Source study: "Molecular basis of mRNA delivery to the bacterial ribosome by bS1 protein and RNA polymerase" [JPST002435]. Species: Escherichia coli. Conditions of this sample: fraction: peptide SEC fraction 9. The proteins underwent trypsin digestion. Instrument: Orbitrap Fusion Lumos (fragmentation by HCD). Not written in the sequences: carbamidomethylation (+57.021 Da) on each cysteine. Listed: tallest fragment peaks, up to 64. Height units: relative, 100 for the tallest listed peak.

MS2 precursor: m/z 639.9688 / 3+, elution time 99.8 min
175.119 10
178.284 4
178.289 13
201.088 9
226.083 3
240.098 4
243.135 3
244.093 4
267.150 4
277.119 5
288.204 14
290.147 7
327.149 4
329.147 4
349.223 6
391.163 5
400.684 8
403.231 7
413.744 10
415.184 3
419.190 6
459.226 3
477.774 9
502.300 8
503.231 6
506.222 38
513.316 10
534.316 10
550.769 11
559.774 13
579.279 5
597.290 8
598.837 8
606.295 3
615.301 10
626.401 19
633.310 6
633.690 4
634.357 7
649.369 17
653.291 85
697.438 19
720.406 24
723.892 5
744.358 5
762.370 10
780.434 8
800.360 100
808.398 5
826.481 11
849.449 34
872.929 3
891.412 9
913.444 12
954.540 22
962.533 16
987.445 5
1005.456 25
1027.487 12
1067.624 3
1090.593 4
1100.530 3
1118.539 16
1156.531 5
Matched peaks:
- y1, 175.12
- y2, 290.15
- y3, 419.19
- y4, 506.22
- y5, 653.29
- y5++, 327.15
- y6, 800.36
- y6++, 400.68
- y7, 913.44
- y8, 1027.49
- y9, 1156.53
- b2, 201.09
- b4, 415.18
- b6, 615.30
- b7, 762.37
- b8, 891.41
- b9, 1005.46
- b10, 1118.54
- b6-H2O, 597.29
- b7-H2O, 744.36
- b9-H2O, 987.45
- b10-H2O, 1100.53
- int EN-H2O, 226.08
- int EN, 244.09
- int FE, 277.12
- int FEN, 391.16
Peptide call: EAAE[Methyl]SLFENLFFSEDR (confidence 0.75) or E[Methyl]AAESLFENLFFSEDR (confidence 0.10)
Positional isomers that this scan does not fully resolve.
From protein: DNA-directed RNA polymerase subunit beta (rpoB, P0A8V4) | Residues: 379-394